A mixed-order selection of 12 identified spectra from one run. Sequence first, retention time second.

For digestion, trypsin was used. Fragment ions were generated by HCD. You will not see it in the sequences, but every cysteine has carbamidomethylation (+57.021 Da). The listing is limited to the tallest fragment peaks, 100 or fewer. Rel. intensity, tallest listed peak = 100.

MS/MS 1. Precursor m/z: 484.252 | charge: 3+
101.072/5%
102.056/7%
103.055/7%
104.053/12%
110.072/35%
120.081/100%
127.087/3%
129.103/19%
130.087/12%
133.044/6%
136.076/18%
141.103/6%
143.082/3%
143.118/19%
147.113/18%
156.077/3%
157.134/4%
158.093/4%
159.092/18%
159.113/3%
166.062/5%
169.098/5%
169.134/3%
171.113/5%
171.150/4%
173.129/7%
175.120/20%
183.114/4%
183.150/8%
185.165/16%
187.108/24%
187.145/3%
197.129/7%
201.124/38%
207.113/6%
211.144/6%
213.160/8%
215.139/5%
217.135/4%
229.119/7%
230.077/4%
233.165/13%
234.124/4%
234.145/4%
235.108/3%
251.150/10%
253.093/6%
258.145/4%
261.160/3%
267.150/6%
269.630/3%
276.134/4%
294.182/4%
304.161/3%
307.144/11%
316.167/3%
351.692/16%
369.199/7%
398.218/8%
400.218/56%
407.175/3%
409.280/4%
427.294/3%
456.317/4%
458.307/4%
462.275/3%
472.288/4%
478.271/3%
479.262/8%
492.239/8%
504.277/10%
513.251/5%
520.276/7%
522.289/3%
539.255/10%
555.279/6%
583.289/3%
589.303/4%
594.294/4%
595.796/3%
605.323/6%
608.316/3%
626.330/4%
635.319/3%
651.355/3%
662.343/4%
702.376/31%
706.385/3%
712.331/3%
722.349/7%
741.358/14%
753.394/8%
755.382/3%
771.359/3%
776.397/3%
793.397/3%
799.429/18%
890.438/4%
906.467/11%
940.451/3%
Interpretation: LFLHDIEYLCK
ID confidence: 99%
Close rivals: -
Ions assigned:
m/z 120.081: F immonium
m/z 110.072: H immonium
m/z 129.103: y1-H2O
m/z 147.113: y1
m/z 136.076: Y immonium
m/z 233.165: a2
m/z 130.087: y1-NH3
m/z 307.144: y2
m/z 539.255: y8++
m/z 479.262: internal LHDI
m/z 398.218: internal FLH
m/z 102.056: E immonium
m/z 133.044: C(cam) immonium
m/z 626.330: b5
m/z 940.451: y7
m/z 261.160: b2
m/z 583.289: y4
m/z 595.796: y9++
m/z 608.316: b5-H2O
m/z 712.331: y5
Elution time: 53.4 minutes

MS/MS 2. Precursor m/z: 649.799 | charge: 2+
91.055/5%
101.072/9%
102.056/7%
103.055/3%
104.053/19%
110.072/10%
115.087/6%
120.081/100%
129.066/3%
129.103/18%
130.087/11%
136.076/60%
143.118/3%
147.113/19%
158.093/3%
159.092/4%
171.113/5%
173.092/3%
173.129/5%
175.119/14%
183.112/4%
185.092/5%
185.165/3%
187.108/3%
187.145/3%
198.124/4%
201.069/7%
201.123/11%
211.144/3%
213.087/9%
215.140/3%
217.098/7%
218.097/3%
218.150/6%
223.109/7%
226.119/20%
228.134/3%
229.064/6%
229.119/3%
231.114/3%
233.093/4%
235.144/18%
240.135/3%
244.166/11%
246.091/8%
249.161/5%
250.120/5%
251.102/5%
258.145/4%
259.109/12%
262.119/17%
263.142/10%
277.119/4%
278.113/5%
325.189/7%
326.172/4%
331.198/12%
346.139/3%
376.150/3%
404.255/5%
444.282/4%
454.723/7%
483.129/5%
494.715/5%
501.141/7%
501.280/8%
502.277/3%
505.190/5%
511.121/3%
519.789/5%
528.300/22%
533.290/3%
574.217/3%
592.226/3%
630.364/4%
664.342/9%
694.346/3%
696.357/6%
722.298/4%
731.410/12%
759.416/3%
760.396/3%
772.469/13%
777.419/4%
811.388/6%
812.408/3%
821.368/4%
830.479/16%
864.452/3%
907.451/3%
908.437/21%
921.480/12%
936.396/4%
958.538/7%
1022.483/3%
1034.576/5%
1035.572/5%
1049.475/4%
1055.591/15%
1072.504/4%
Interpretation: (ac)-SFNPDYESVAK
ID confidence: 99%
Close rivals: -
Ions assigned:
m/z 120.081: F immonium
m/z 136.076: Y immonium
m/z 908.437: y8
m/z 147.113: y1
m/z 129.103: y1-H2O
m/z 259.109: b2-H2O
m/z 130.087: y1-NH3
m/z 201.123: y2-NH3
m/z 102.056: a1
m/z 454.723: y8++
m/z 811.388: y7
m/z 218.150: y2
m/z 696.357: y6
m/z 505.190: internal PDYE
m/z 404.255: y4
m/z 258.145: y5-H2O++
m/z 277.119: b2
m/z 376.150: internal PDY
m/z 1022.483: y9
m/z 592.226: internal PDYES
m/z 533.290: y5
Elution time: 42.1 minutes

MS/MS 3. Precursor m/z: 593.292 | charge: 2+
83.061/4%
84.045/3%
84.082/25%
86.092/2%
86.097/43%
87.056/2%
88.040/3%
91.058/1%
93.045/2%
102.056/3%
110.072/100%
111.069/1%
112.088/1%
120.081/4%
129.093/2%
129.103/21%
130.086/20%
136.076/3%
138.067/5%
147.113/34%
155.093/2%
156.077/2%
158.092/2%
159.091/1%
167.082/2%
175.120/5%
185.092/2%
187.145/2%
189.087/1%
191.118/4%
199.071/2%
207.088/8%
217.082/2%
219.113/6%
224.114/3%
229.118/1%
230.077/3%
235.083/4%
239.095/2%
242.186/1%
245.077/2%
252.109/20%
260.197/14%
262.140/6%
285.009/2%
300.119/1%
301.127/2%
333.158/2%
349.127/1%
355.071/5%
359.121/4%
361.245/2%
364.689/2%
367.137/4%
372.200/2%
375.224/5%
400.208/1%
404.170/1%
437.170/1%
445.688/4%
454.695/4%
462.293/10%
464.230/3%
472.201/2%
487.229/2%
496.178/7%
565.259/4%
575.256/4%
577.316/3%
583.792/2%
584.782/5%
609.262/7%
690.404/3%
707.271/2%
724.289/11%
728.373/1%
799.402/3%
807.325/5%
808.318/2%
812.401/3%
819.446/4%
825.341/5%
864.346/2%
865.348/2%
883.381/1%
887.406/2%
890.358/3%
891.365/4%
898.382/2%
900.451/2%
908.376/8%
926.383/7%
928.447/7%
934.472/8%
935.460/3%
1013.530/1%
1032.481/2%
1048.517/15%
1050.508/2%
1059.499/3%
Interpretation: HNDELDTTIK
ID confidence: 99%
Close rivals: -
Ions assigned:
m/z 110.072: H immonium
m/z 86.097: L/I immonium
m/z 147.113: y1
m/z 84.082: K-NH3 immonium
m/z 129.103: y1-H2O
m/z 130.086: y1-NH3
m/z 252.109: b2
m/z 1048.517: y9
m/z 260.197: y2
m/z 724.289: b6
m/z 462.293: y4
m/z 908.376: b8-H2O
m/z 934.472: y8
m/z 609.262: b5
m/z 926.383: b8
m/z 496.178: b4
m/z 825.341: b7
m/z 807.325: b7-H2O
m/z 584.782: precursor-NH3++
m/z 359.121: internal NDE
m/z 454.695: b8-H2O++
m/z 235.083: b2-NH3
m/z 819.446: y7
m/z 367.137: b3
m/z 84.045: E-H2O immonium
m/z 88.040: D immonium
m/z 224.114: a2
m/z 230.077: internal ND
m/z 577.316: y5
m/z 690.404: y6
m/z 102.056: E immonium
m/z 361.245: y3
m/z 808.318: b7-NH3
m/z 87.056: N immonium
m/z 217.082: internal DT
m/z 199.071: internal DT-H2O
m/z 472.201: internal NDEL
m/z 245.077: internal DE
m/z 349.127: b3-H2O
m/z 189.087: internal DT-CO
m/z 404.170: b7-H2O++
m/z 242.186: y2-H2O
m/z 229.118: internal LD
Elution time: 16.5 minutes

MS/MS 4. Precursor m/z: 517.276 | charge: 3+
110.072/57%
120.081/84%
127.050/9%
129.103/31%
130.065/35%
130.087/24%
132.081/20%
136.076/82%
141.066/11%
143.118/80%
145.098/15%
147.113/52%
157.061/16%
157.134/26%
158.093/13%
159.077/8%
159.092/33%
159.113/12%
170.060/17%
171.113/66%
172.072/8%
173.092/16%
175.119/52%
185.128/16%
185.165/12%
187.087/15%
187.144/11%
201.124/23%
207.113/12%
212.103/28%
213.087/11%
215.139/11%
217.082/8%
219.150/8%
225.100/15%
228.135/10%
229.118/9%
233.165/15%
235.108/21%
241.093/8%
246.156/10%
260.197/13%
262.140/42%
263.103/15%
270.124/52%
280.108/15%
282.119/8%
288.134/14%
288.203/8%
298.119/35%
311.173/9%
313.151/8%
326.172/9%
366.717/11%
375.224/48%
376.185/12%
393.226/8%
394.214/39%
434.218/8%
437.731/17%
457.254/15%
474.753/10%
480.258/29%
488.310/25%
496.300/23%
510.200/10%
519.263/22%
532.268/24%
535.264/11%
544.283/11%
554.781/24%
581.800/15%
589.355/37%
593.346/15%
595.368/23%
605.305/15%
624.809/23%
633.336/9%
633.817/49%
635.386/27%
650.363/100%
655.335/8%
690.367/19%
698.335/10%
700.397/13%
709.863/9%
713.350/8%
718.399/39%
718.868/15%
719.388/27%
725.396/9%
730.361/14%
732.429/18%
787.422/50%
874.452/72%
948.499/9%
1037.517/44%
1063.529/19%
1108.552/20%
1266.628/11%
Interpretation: LGLGTAYSHGLSFAR
ID confidence: 99%
Close rivals: -
Ions assigned:
m/z 650.363: y6
m/z 120.081: F immonium
m/z 136.076: Y immonium
m/z 143.118: a2
m/z 874.452: y8
m/z 171.113: b2
m/z 110.072: H immonium
m/z 175.119: y1
m/z 787.422: y7
m/z 633.817: y12++
m/z 1037.517: y9
m/z 394.214: y7++
m/z 480.258: y4
m/z 554.781: y10++
m/z 624.809: y12-H2O++
m/z 201.124: internal LS
m/z 519.263: y9++
m/z 235.108: internal AY
m/z 1108.552: y10
m/z 437.731: y8++
m/z 173.092: internal TA
m/z 593.346: y5
m/z 605.305: y11++
m/z 718.868: y14++
m/z 145.098: internal TA-CO
m/z 225.100: internal SH
m/z 158.093: y1-NH3
m/z 207.113: internal AY-CO
m/z 1266.628: y12
m/z 141.066: internal GT-H2O
m/z 246.156: y2
m/z 228.135: internal GLG
m/z 633.336: y6-NH3
m/z 709.863: y14-H2O++
m/z 159.077: internal GT
m/z 282.119: internal SHG
m/z 393.226: y3
Elution time: 46.2 minutes

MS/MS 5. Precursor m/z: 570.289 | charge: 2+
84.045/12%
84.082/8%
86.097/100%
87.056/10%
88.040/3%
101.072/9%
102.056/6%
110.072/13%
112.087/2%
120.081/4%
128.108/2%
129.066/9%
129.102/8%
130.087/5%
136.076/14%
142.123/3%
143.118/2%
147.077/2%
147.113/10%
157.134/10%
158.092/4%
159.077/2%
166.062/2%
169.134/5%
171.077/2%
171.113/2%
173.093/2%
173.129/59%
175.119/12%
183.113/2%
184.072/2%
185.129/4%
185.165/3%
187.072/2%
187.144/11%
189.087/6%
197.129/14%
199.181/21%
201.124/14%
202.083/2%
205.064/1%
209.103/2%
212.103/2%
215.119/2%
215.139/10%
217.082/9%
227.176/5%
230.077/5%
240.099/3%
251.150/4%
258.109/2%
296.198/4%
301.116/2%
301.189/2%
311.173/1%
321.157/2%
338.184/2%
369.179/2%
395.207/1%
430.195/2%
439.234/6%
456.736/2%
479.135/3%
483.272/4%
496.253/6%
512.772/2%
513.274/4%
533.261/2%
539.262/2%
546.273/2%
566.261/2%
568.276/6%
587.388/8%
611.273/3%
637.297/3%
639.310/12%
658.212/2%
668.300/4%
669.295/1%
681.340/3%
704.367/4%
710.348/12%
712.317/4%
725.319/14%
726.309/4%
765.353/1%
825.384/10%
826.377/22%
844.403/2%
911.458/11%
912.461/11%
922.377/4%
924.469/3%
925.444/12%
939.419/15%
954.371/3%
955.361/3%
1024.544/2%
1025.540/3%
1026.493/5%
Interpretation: ITVTGGDTYGR
ID confidence: 98%
Close rivals: -
Ions assigned:
m/z 86.097: L/I immonium
m/z 826.377: y8
m/z 136.076: Y immonium
m/z 197.129: b2-H2O
m/z 725.319: y7
m/z 925.444: y9
m/z 175.119: y1
m/z 187.144: a2
m/z 215.139: b2
m/z 496.253: y4
m/z 1026.493: y10
m/z 230.077: internal GGD
m/z 158.092: y1-NH3
m/z 296.198: b3-H2O
m/z 668.300: y6
m/z 88.040: D immonium
m/z 611.273: y5
m/z 112.087: R-NH3 immonium
m/z 395.207: y3
Elution time: 21.7 minutes

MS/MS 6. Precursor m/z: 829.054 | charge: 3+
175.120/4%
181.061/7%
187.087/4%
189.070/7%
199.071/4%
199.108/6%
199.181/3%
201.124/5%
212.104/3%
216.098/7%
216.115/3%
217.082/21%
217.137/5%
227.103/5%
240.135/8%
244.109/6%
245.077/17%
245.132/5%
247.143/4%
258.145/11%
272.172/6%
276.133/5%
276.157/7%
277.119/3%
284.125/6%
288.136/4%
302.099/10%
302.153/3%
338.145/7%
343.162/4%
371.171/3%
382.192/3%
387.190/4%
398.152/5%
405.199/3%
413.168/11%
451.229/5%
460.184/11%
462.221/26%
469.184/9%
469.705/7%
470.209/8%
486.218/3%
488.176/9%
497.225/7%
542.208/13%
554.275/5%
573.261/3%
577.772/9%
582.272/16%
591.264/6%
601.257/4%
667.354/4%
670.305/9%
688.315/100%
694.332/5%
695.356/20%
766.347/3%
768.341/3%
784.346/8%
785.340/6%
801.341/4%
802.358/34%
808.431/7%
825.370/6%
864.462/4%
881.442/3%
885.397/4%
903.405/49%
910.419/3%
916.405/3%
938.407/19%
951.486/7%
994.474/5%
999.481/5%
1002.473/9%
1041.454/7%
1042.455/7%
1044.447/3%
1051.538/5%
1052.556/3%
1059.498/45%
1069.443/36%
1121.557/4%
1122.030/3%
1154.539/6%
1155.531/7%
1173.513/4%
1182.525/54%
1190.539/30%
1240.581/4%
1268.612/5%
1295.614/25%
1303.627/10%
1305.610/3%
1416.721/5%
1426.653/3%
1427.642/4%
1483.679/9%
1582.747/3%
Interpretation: DEGWLAEHMLIMGVTNPEGEEK
ID confidence: 99%
Close rivals: -
Ions assigned:
m/z 688.315: y6
m/z 1182.525: b10
m/z 903.405: y8
m/z 1059.498: y10
m/z 1069.443: b9
m/z 802.358: y7
m/z 1190.539: y11
m/z 462.221: y4
m/z 1295.614: b11
m/z 217.082: a2
m/z 938.407: b8
m/z 245.077: b2
m/z 542.208: internal PEGEE
m/z 413.168: internal PEGE
m/z 460.184: a4
m/z 258.145: y2-H2O
m/z 1303.627: y12
m/z 302.099: b3
m/z 1002.473: y9
m/z 488.176: b4
m/z 469.184: internal AEHM
m/z 670.305: y6-H2O
m/z 1483.679: b13
m/z 784.346: y7-H2O
m/z 470.209: b8++ M+1
m/z 189.070: internal MG
m/z 1042.455: a9 M+1
m/z 216.098: internal TN
m/z 276.157: y2
m/z 338.145: internal AEH
m/z 1041.454: a9
m/z 469.705: b8++
m/z 284.125: internal PEG
m/z 785.340: y7-NH3
m/z 1154.539: a10
m/z 591.264: y5
m/z 244.109: internal GW
m/z 199.108: internal PE-CO
m/z 227.103: internal PE
m/z 999.481: y18++
m/z 398.152: internal EHM
m/z 201.124: internal VT
m/z 217.137: internal ML-CO
m/z 451.229: internal LAEH
m/z 245.132: internal ML
m/z 1416.721: y13
m/z 885.397: y8-H2O
m/z 288.136: internal MGV
m/z 601.257: b5
m/z 1173.513: y11-NH3
m/z 801.341: b7
m/z 387.190: y3-H2O
m/z 1426.653: b12
m/z 573.261: y5-H2O
m/z 302.153: internal IMG
m/z 216.115: internal GW-CO
m/z 212.104: internal NP
m/z 405.199: y3
m/z 1582.747: b14
m/z 382.192: internal HML
Elution time: 73.9 minutes

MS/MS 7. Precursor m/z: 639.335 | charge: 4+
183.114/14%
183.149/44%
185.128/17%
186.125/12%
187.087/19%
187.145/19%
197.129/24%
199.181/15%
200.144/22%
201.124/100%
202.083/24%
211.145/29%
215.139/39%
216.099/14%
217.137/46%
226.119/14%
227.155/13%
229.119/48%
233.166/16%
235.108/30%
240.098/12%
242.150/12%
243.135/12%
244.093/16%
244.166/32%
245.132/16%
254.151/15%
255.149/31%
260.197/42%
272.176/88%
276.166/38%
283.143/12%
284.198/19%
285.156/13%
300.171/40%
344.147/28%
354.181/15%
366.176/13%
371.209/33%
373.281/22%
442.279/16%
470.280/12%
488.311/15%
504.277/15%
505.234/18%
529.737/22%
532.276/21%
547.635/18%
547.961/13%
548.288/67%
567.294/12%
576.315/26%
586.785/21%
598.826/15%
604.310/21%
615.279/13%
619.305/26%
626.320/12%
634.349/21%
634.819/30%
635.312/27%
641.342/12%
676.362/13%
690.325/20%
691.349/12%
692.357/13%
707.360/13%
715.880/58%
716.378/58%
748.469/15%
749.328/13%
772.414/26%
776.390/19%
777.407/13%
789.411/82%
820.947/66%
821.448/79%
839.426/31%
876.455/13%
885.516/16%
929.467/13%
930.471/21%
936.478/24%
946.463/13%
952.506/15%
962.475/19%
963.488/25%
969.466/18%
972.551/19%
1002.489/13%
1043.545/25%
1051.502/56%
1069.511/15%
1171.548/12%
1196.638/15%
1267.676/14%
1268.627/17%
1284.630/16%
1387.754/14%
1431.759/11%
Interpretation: WIAVNSNEPLYASHSHFIDLLK
ID confidence: 99%
Close rivals: -
Ions assigned:
m/z 272.176: a2
m/z 821.448: y14++ M+1
m/z 820.947: y14++
m/z 716.378: y12++ M+1
m/z 715.880: y12++
m/z 260.197: y2
m/z 300.171: b2
m/z 371.209: b3
m/z 634.819: precursor-H2O++++
m/z 772.414: y13++
m/z 373.281: y3
m/z 532.276: internal PLYAS
m/z 634.349: y11++
m/z 187.145: y3++
m/z 972.551: y8
m/z 284.198: internal IAV
m/z 547.635: y14+++
m/z 442.279: a4
m/z 885.516: y7
m/z 748.469: y6
m/z 488.311: y4
m/z 598.826: y10++
m/z 1196.638: y10
m/z 1267.676: y11
m/z 285.156: internal AVN
m/z 876.455: y15-H2O++
m/z 707.360: y12-NH3++
m/z 470.280: b4
m/z 567.294: b5-NH3
Elution time: 63.4 minutes

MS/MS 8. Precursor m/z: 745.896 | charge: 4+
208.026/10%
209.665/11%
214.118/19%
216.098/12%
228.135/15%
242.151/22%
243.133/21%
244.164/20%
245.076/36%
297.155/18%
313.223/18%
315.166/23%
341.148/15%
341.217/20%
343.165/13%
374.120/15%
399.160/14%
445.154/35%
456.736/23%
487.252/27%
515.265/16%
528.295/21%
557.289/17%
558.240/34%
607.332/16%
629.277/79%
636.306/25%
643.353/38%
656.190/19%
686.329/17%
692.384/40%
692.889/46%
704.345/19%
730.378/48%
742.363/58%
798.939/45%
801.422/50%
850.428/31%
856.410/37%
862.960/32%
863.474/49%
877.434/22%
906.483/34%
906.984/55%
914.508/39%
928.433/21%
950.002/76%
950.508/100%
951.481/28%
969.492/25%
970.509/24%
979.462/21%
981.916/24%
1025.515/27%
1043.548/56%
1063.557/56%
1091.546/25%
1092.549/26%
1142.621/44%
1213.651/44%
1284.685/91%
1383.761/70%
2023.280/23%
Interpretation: LADEEAILGGISSGANVVAAVELASRPENK
ID confidence: 99%
Close rivals: -
Ions assigned:
m/z 950.508: y19++ M+1
m/z 1284.685: y12
m/z 629.277: b6
m/z 950.002: y19++
m/z 1383.761: y13
m/z 742.363: b7
m/z 1043.548: y9
m/z 1063.557: y22++
m/z 906.984: y18++ M+1
m/z 801.422: y7
m/z 730.378: y6
m/z 692.889: y13++ M+1
m/z 798.939: y15++
m/z 1213.651: y11
m/z 1142.621: y10
m/z 692.384: y13++
m/z 914.508: y8
m/z 643.353: y5
m/z 245.076: internal DE
m/z 445.154: internal ADEE
m/z 906.483: y18++
m/z 558.240: b5
m/z 862.960: y17++
m/z 951.481: b10-H2O
m/z 487.252: y4
m/z 969.492: b10
m/z 315.166: internal GGIS
m/z 242.151: internal VAA
m/z 243.133: internal EL
m/z 341.217: internal ILGG
m/z 214.118: internal NV
m/z 607.332: y11++
m/z 341.148: internal PEN
m/z 228.135: internal LGG
m/z 374.120: internal DEE
m/z 216.098: internal SGA
Elution time: 82.9 minutes

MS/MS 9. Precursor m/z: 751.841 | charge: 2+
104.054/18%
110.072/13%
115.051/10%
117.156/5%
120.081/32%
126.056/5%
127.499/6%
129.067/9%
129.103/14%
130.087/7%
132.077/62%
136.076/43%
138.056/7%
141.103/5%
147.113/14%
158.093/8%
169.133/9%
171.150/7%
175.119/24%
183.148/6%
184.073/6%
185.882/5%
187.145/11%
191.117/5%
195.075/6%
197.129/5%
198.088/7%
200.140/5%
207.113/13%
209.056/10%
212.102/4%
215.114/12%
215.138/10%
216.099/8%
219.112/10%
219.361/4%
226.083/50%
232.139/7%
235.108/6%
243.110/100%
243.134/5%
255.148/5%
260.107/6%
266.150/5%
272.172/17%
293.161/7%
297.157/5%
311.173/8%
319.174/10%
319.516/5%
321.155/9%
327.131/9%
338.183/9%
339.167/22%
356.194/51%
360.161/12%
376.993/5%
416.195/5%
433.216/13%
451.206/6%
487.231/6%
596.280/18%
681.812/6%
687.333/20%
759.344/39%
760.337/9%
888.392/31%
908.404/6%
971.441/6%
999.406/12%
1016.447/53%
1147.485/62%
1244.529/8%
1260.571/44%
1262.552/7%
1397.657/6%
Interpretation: NQLMQEYYNSGR
ID confidence: 99%
Close rivals: -
Ions assigned:
m/z 243.110: b2
m/z 1147.485: y9
m/z 1016.447: y8
m/z 356.194: b3
m/z 226.083: b2-NH3
m/z 1260.571: y10
m/z 136.076: Y immonium
m/z 759.344: y6
m/z 888.392: y7
m/z 175.119: y1
m/z 339.167: b3-NH3
m/z 596.280: y5
m/z 104.054: M immonium
m/z 433.216: y4
m/z 215.114: a2
m/z 319.174: y3
m/z 338.183: b3-H2O
m/z 158.093: y1-NH3
m/z 232.139: y2
m/z 260.107: internal MQ
m/z 487.231: b4
Elution time: 35.8 minutes

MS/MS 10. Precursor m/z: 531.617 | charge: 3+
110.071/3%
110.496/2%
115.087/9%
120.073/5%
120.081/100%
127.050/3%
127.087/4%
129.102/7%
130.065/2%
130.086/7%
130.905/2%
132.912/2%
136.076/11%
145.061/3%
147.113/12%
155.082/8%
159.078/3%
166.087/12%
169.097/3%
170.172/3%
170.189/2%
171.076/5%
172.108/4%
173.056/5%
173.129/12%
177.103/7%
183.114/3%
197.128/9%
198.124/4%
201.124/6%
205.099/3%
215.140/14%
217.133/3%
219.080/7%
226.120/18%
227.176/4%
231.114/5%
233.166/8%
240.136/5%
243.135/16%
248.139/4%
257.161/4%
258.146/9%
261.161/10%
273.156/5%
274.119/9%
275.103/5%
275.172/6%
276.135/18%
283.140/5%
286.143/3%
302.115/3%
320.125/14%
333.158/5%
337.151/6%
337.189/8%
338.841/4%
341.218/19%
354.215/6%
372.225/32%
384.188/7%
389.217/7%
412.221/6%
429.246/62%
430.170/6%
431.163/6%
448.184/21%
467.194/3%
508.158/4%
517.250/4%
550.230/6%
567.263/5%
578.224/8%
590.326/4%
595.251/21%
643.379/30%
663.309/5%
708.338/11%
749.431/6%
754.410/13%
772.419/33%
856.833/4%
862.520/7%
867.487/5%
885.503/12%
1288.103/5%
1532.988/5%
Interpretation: DGFQFLLEITGPQK
ID confidence: 99%
Close rivals: -
Ions assigned:
m/z 120.081: F immonium
m/z 429.246: y4
m/z 772.419: y7
m/z 372.225: y3
m/z 643.379: y6
m/z 448.184: b4
m/z 595.251: b5
m/z 276.135: internal FQ
m/z 226.120: internal PQ
m/z 243.135: internal LE
m/z 215.140: internal IT
m/z 320.125: b3
m/z 754.410: y7-H2O
m/z 885.503: y8
m/z 147.113: y1
m/z 708.338: b6
m/z 261.161: internal FL
m/z 258.146: y2-NH3
m/z 197.128: internal IT-H2O
m/z 155.082: internal GP
m/z 233.166: internal FL-CO
m/z 578.224: b5-NH3
m/z 384.188: internal TGPQ
m/z 177.103: internal GF-CO
m/z 389.217: internal QFL
m/z 129.102: y1-H2O
m/z 130.086: y1-NH3
m/z 430.170: b4-H2O
m/z 275.172: y2
m/z 354.215: y3-H2O
m/z 412.221: y4-NH3
m/z 283.140: internal GPQ
m/z 867.487: y8-H2O
m/z 333.158: internal GFQ
m/z 173.056: b2
m/z 227.176: internal LL
m/z 198.124: internal PQ-CO
m/z 127.087: internal GP-CO
m/z 257.161: y2-H2O
m/z 248.139: internal FQ-CO
m/z 205.099: internal GF
m/z 302.115: b3-H2O
m/z 159.078: internal TG
m/z 145.061: a2
Elution time: 81.2 minutes

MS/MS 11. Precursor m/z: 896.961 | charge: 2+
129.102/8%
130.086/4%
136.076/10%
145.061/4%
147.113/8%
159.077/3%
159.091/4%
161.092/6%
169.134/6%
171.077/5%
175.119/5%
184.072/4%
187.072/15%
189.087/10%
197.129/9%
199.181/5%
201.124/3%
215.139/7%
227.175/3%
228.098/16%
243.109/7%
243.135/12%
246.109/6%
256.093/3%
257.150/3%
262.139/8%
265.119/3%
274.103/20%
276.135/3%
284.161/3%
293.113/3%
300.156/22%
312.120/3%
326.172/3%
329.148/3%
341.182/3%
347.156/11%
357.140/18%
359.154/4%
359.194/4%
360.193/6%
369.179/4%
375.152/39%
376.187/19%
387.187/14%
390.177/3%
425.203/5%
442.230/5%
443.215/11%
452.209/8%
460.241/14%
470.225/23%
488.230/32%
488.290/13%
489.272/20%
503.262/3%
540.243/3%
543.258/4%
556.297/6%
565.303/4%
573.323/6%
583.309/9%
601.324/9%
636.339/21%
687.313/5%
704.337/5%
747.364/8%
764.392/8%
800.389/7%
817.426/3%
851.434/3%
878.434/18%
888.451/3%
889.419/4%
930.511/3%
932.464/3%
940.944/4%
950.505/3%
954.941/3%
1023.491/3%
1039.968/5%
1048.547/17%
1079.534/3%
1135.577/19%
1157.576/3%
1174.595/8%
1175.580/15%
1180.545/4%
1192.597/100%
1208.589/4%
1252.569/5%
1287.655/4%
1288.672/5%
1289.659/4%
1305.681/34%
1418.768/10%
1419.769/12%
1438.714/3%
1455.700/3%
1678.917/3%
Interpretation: TSGELIGSGLNQFLNDK
ID confidence: 99%
Close rivals: -
Ions assigned:
m/z 1192.597: y11
m/z 375.152: b4
m/z 1305.681: y12
m/z 488.230: b5
m/z 470.225: b5-H2O
m/z 300.156: internal GEL
m/z 636.339: y5
m/z 489.272: y4
m/z 274.103: internal SGE
m/z 376.187: y3
m/z 1135.577: y10
m/z 357.140: b4-H2O
m/z 878.434: y7
m/z 1048.547: y9
m/z 228.098: b3-H2O
m/z 1175.580: y11-NH3
m/z 187.072: internal GE
m/z 460.241: a5
m/z 387.187: internal SGEL
m/z 243.135: internal EL
m/z 1419.769: y13 M+1
m/z 347.156: a4
m/z 1418.768: y13
m/z 189.087: b2
m/z 583.309: b6-H2O
m/z 601.324: b6
m/z 262.139: y2
m/z 747.364: y6-NH3
m/z 147.113: y1
m/z 1174.595: y11-H2O
m/z 129.102: y1-H2O
m/z 764.392: y6
m/z 215.139: internal EL-CO
m/z 243.109: internal NQ
m/z 161.092: a2
m/z 573.323: a6
m/z 246.109: b3
m/z 199.181: internal LI-CO
m/z 1288.672: y12-NH3
m/z 171.077: b2-H2O
m/z 145.061: internal SG
m/z 130.086: y1-NH3
m/z 359.154: y3-NH3
m/z 1287.655: y12-H2O
m/z 390.177: internal NQF
m/z 227.175: internal LI
m/z 276.135: internal QF
m/z 159.077: internal GE-CO
m/z 256.093: internal SGE-H2O
m/z 1157.576: b12
m/z 503.262: internal LNQF
m/z 888.451: precursor-NH3++
Elution time: 62.1 minutes

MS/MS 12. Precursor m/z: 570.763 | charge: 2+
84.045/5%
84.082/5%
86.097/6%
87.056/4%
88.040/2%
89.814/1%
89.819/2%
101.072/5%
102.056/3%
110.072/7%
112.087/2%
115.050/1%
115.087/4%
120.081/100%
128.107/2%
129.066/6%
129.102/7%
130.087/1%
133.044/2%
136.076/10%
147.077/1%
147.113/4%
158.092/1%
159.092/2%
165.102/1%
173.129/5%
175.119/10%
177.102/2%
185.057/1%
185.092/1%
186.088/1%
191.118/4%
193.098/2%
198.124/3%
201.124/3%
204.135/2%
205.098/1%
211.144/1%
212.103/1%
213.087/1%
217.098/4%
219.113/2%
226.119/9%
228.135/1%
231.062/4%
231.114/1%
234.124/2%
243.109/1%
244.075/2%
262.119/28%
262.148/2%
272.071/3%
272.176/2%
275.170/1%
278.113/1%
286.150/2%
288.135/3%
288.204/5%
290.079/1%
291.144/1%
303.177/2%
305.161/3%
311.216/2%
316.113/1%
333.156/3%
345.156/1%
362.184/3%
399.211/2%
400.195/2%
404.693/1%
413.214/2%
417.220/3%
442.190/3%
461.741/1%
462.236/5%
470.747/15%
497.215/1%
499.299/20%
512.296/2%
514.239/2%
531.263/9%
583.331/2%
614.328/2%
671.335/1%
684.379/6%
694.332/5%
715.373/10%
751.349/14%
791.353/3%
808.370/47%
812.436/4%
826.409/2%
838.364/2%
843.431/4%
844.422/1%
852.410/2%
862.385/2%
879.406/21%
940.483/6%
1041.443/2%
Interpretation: GGFAGGYNNQR
ID confidence: 99%
Close rivals: -
Ions assigned:
m/z 120.081: F immonium
m/z 808.370: y7
m/z 262.119: b3
m/z 879.406: y8
m/z 751.349: y6
m/z 175.119: y1
m/z 136.076: Y immonium
m/z 531.263: y4
m/z 129.066: internal AG
m/z 84.045: Q-NH3 immonium
m/z 101.072: Q immonium
m/z 694.332: y5
m/z 191.118: internal FA-CO
m/z 87.056: a2
m/z 791.353: y7-NH3
m/z 417.220: y3
m/z 333.156: b4
m/z 305.161: a4
m/z 303.177: y2
m/z 219.113: internal FA
m/z 514.239: y4-NH3
m/z 399.211: y3-H2O
m/z 112.087: R-NH3 immonium
m/z 400.195: y3-NH3
m/z 234.124: a3
m/z 177.102: internal GF-CO
m/z 862.385: y8-NH3
m/z 286.150: y2-NH3
m/z 243.109: internal NQ
m/z 205.098: internal GF
m/z 115.050: b2
m/z 158.092: y1-NH3
m/z 186.088: internal AGG
m/z 278.113: internal YN
m/z 404.693: y7++
Probable co-eluting peptide: VTPQTDPNLR/2 at m/z 570.80, with b2 201.124, y2 288.204, y4 499.299, y5 614.328, y6 715.373, y7 843.431, y8 940.483
Elution time: 16.3 minutes